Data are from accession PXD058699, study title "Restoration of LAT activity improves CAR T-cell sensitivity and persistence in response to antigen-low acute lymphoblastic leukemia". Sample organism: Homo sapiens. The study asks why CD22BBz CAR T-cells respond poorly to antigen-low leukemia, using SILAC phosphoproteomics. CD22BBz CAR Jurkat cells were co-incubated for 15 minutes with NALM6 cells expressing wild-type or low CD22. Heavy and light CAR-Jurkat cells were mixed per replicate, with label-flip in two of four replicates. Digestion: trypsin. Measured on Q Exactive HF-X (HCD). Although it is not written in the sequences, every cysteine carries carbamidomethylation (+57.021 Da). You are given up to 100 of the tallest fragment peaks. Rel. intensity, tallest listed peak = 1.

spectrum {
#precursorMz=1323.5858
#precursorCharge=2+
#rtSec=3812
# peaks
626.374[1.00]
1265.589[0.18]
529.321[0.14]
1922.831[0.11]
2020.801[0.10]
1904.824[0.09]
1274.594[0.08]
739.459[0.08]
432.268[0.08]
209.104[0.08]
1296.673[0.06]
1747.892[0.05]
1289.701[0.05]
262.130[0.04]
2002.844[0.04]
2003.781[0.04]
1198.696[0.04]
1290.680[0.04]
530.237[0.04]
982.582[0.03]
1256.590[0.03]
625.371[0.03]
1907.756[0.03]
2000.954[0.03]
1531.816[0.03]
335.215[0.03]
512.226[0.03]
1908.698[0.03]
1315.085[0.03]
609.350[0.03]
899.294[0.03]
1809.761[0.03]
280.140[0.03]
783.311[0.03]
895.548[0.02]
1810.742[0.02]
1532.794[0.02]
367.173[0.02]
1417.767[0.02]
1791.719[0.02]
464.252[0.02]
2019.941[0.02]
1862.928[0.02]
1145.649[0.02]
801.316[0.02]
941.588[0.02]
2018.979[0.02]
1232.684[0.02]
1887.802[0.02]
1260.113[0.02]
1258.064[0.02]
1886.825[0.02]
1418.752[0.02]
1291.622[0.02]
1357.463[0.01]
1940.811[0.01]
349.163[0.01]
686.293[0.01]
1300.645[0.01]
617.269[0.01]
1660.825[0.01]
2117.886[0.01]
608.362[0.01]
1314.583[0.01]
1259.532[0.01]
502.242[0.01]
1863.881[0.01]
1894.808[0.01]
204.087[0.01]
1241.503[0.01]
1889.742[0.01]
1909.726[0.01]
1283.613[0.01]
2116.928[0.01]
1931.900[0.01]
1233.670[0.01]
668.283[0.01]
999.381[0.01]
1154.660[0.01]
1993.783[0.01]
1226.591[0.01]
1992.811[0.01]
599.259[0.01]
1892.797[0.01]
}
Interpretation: HAASYSS[+79.9663]DSENQGSYSGVIPPPPGR[+6.0201]
Certainty: very likely
Also possible: HAASYS[+79.9663]SDSENQGSYSGVIPPPPGR[+6.0201], long shot
These differ only in where the modification sits.
Mods: phosphorylation on S7 and a heavy SILAC label on R25
Molecular formula: C103[13C]6H163N32O43P
Precursor error: +3.0 ppm
Matched intensity: 69%
Protein match: RalBP1-associated Eps domain-containing protein 1 (REPS1, Q96D71)
Species: Homo sapiens
Precursor neutral mass: 2645.157 Da
Annotation (first sequence): y3 = 335.215; y4 = 432.268; y5 = 529.321; y6 = 626.374; y7 = 739.459; y9 = 895.548; y10 = 982.582; y11 = 1145.649; y12 = 1232.684; y13 = 1289.701; y14 = 1417.767; y15 = 1531.816; y16 = 1660.825; y17 = 1747.892; y18 = 1862.928; y20 = 2116.928; b2 = 209.104; b3 = 280.140; b4 = 367.173; b5 = 530.237; b6 = 617.269; b8 = 899.294; b12 = 1357.463; b19 = 2020.801; y6-NH3 = 609.350; y20-H3PO4 = 2018.979; b3-H2O = 262.130; b4-H2O = 349.163; b5-H2O = 512.226; b6-H2O = 599.259; b7-H3PO4 = 686.293; b8-H3PO4 = 801.316; b18-H3PO4 = 1809.761; b19-H3PO4 = 1922.831; b19-NH3 = 2003.781; a5 = 502.242; a19 = 1992.811; p-H3PO4++ = 1274.594; p-H2O++ = 1314.583; p-NH3++ = 1315.085